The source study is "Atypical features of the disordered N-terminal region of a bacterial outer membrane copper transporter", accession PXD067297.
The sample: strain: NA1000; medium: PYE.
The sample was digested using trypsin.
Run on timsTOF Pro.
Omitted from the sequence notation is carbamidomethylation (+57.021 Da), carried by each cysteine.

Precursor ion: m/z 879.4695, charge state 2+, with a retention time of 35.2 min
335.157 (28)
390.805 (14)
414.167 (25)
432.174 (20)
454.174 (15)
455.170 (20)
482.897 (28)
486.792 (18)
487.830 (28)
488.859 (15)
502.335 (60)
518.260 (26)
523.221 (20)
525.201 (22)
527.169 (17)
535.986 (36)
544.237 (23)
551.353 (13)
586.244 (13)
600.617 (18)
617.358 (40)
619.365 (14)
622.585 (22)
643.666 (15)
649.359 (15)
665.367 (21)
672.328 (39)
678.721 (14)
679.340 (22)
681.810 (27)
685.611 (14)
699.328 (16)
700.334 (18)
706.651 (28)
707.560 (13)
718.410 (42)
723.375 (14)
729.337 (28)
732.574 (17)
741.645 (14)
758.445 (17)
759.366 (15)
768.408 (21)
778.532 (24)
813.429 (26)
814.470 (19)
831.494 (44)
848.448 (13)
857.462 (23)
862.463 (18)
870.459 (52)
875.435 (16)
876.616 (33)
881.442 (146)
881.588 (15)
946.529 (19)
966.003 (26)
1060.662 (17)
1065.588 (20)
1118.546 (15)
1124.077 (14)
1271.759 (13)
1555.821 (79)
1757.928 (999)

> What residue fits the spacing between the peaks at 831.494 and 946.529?
Observed 115.035, residue mass 115.027, matched to aspartate (D).

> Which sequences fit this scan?
TTGGDGPLLDLTDAGVKK (confident, 99%)

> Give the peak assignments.
414.167 b5-H2O; 432.174 b5; 502.335 y5; 586.244 b7; 617.358 y6; 699.328 b8; 718.410 y7; 814.470 y8-NH3; 831.494 y8; 870.459 prec-H2O^2; 946.529 y9; 1555.821 y16; 1757.928 prec